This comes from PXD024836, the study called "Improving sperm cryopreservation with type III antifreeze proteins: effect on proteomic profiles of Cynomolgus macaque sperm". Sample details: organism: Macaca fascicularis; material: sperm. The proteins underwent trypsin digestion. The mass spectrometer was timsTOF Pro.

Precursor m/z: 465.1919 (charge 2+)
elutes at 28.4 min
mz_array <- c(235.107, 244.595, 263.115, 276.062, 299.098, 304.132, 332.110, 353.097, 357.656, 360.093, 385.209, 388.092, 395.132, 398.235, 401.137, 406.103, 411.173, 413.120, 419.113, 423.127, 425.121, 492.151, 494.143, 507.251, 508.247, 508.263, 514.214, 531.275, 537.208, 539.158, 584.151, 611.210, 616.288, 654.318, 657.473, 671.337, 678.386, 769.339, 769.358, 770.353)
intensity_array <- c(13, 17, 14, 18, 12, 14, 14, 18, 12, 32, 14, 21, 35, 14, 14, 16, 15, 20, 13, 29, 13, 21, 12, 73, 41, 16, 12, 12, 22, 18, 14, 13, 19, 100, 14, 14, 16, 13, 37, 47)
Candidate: C(+57.02)DFC(+57.02)SLK
Chance of being right: 75%
Could also be: other [25%]
Assignments:
b2: 276.062
a3: 395.132
b3: 423.127
y4: 507.251
y5: 654.318
y6: 769.358